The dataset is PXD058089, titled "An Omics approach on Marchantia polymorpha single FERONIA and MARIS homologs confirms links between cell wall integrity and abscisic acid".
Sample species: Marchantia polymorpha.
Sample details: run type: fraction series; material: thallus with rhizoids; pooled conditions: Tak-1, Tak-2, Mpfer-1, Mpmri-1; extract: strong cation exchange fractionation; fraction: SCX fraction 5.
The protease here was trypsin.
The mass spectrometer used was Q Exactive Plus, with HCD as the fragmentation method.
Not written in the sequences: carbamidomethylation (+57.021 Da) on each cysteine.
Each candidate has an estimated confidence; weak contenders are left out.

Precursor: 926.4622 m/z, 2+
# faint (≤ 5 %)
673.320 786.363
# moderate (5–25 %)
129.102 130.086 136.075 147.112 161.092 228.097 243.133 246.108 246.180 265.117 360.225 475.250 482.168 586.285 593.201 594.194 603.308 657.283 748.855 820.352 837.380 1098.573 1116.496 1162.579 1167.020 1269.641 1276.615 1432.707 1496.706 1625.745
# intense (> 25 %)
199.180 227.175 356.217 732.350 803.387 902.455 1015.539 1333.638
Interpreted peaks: 147.112 y1, 246.180 y2, 360.225 y3, 475.250 y4, 603.308 y5, 732.350 y6, 803.387 y7, 902.455 y8, 1015.539 y9, 1162.579 y10, 1276.615 y11, 1333.638 y12, 1496.706 y13, 748.855 y13++, 1625.745 y14, 227.175 b2, 356.217 b3, 837.380 b7, 129.102 y1-H2O, 130.086 y1-NH3, 586.285 y5-NH3, 786.363 y7-NH3, 1098.573 y10-CH4SO, 1269.641 y12-CH4SO, 1432.707 y13-CH4SO, 673.320 b6-NH3, 820.352 b7-NH3, 199.180 a2, 243.133 internal-LE, 482.168 internal-YGNM(ox), 136.075 Imm-Y
Suggested sequence: LLEYGNM(ox)LVAEQDNVK [99%]
Modified residues: oxidation on M7 | Elemental formula: C80H130N20O28S | Error: +0.8 ppm | Backbone bonds with an ion: 14 of 15 | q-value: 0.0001